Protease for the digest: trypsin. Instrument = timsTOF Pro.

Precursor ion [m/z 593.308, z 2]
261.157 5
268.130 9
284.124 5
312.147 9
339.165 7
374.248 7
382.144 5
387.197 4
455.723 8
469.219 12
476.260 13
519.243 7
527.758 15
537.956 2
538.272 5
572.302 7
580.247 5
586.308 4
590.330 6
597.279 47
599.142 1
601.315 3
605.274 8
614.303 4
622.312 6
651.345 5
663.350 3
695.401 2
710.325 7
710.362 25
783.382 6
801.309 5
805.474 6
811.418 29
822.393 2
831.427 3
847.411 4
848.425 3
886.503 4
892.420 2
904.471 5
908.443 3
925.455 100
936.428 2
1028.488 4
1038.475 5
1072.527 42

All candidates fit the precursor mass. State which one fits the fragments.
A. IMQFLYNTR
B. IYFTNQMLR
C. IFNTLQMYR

Option C, IFNTLQMYR.

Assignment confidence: 99%
Assigned peaks: 925.455 is y7, 597.279 is y4, 1072.527 is y8, 811.418 is y6, 710.362 is y5, 527.758 is y8-H2O²⁺, 469.219 is y3, 572.302 is b5-NH3, 261.157 is b2, 580.247 is y4-NH3, 908.443 is y7-NH3, 848.425 is b7